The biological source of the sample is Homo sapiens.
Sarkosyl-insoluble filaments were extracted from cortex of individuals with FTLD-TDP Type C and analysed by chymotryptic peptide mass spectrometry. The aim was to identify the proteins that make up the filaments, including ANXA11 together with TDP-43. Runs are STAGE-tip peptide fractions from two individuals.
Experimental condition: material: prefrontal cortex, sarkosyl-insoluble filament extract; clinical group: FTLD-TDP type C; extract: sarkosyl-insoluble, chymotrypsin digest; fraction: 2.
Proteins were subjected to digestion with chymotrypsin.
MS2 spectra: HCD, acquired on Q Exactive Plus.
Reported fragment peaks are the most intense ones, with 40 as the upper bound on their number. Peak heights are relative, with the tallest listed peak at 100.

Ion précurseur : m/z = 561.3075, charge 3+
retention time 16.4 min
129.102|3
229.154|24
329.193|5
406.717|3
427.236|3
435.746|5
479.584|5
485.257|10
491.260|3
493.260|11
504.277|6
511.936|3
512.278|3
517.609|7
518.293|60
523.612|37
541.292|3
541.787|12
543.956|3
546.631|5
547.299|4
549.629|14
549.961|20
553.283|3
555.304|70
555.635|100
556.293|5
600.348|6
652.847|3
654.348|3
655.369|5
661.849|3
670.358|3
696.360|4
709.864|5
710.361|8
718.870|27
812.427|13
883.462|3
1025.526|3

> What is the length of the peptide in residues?
The peptide is 15 residues long.

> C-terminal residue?
Residue: leucine or isoleucine (L/I).

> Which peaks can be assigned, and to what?
y2 at 229.154, y5 at 600.348, y7 at 812.427, y7++ at 406.717, y8 at 883.462, y10 at 1025.526, y12++ at 655.369, y14+++ at 518.293, b5++ at 329.193, b8++ at 435.746, b10++ at 541.787, b12++ at 670.358, b8-NH3++ at 427.236, b12-NH3++ at 661.849, b13-NH3++ at 718.870, precursor-H2O+++ at 555.304, precursor-NH3+++ at 555.635

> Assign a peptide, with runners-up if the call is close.
ESRKRAAAPDRTNPL (99%)